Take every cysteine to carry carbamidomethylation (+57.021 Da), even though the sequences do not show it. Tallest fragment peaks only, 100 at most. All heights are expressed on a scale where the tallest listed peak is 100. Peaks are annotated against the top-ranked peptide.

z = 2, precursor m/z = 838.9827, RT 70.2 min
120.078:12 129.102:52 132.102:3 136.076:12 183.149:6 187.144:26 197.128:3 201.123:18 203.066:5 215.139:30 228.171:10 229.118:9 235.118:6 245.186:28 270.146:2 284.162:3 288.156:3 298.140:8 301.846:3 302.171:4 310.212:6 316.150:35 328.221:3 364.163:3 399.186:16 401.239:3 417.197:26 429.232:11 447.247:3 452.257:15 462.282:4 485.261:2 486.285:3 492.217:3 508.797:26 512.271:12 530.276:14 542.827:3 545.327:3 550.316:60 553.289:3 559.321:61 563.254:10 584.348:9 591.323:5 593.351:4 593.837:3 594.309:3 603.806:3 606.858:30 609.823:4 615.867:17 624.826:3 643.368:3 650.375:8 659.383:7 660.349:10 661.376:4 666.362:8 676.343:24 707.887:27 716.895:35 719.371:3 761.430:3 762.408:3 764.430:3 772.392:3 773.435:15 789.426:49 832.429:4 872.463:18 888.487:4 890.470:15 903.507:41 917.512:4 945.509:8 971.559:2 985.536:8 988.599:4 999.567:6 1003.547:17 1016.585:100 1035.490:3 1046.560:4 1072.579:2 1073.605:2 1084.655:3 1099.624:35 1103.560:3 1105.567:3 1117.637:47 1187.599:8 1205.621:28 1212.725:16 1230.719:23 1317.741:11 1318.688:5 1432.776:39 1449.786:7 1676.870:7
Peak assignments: y1 +L at 132.102, y2 +L at 245.186, y4 +SD at 447.247, y6 +TI at 661.376, y13 at 1449.786, b2 +VK at 228.171, b4 +PH at 462.282, b5 +E at 591.323, b8 +QAL at 903.507, b8++ at 452.257, b9 +I at 1016.585, b9++ at 508.797, b10 +T at 1117.637, b10++ at 559.321, b11 +I at 1230.719, b11++ at 615.867, b12 +S at 1317.741, b12++ at 659.383, b13 +D at 1432.776, b13++ at 716.895, b14++ +L at 773.435, y4-H2O at 429.232, y6-H2O at 643.368, b9-NH3 at 999.567, b10-H2O at 1099.624, b10-H2O++ at 550.316, b11-H2O at 1212.725, b11-H2O++ at 606.858, b12-H2O++ at 650.375, b13-H2O++ at 707.887, b14-H2O++ at 764.430, a9 at 988.599, internal IT-CO at 187.144, internal IT-H2O at 197.128, internal IS at 201.123, internal SD at 203.066, internal IT at 215.139, internal DL at 229.118, internal PH at 235.118, internal TIS-H2O at 284.162, internal ISD-H2O at 298.140, internal TIS at 302.171, internal LIT-H2O at 310.212, internal ISD at 316.150, internal LIT at 328.221, internal PHE at 364.163, internal TISD at 417.197, internal PHEQ at 492.217, internal PHEQA at 563.254, internal PHEQAL at 676.343
Best candidate: VKPHEQALITISDLL
Assignment confidence: 98%
Molecular formula: C76H129N19O23
Calculated mass: 1675.9509 Da
Backbone bonds with an ion: 10 of 14
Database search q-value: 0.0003
Protein match: beta-galactosidase (SMACR_06980, A0A8S8ZLJ7)
Protein's organism: Sordaria macrospora
Observed mass: 1675.951 Da
Termini: one end was not made by the enzyme
Residues whose order the peaks leave open: V1-K2, P3-H4, Q6-L8

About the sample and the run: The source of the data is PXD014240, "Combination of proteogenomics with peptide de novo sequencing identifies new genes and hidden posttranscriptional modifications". The sample was obtained from Sordaria macrospora. Sample conditions: strain: R19027 (wild type); genotype: wild type; genome: PRJNA391581; material: mycelium; time: 7 days; medium: BMM liquid medium; method: trypsin digestion, pH 8. Peptides were produced with trypsin as the protease.